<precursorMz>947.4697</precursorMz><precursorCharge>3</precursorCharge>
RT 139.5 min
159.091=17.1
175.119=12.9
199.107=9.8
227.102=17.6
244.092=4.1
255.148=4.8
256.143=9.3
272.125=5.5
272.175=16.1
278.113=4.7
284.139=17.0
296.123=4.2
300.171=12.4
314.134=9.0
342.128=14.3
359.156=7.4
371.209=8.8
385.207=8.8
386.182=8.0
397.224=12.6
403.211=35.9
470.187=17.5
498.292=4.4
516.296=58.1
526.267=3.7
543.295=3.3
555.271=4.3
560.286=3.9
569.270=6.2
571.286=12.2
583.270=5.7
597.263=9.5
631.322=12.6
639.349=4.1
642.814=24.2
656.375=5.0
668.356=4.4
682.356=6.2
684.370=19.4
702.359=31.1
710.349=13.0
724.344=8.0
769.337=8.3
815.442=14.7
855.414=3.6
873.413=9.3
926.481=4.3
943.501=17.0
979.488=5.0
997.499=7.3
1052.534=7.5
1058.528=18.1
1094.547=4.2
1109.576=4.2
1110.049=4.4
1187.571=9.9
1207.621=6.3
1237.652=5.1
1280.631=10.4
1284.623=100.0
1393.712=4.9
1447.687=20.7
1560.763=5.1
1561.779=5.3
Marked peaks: 175.12 is y1 | 403.21 is y3 | 516.30 is y4 | 631.32 is y5 | 702.36 is y6 | 815.44 is y7 | 943.50 is y8 | 1058.53 is y9 | 1187.57 is y10 | 1284.62 is y11 | 642.81 is y11++ | 1447.69 is y12 | 724.34 is y12++ | 1560.76 is y13 | 300.17 is b2 | 371.21 is b3 | 571.29 is b5 | 684.37 is b6 | 997.50 is b9 | 1094.55 is b10 | 1280.63 is b11 | 1393.71 is b12 | 386.18 is y3-NH3 | 926.48 is y8-NH3 | 979.49 is b9-H2O | 272.18 is a2 | 543.30 is a5 | 656.38 is a6 | 199.11 is int. PE-CO | 227.10 is int. PE | 244.09 is int. DQ | 256.14 is int. PW-CO | 272.13 is int. AAE | 284.14 is int. PW | 296.12 is int. PES-H2O | 314.13 is int. PES | 342.13 is int. PED | 385.21 is int. LAAE | 397.22 is int. PWL | 470.19 is int. PEDQ | 560.29 is int. PWLY | 583.27 is int. PEDQI | 597.26 is int. PESPW | 710.35 is int. PESPWL | 159.09 is imm W | 1561.78 is y13 isotope
Candidate sequences:
1. WLAAELPESPWLYPEDQIADLPMR, probability 0.99
Formula: C132H194N30O38S; Precursor error: -0.6 ppm; Matched intensity: 87%; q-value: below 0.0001; Species: Ruegeria pomeroyi; Order not fixed by the main ion series: W1-L2, A4-E5, P7-S9, P22-M23

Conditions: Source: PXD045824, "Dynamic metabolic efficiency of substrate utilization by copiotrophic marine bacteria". The study's record names Alteromonas macleodii and Ruegeria pomeroyi DSS-3. Proteins were subjected to digestion with trypsin. Run on Orbitrap Fusion.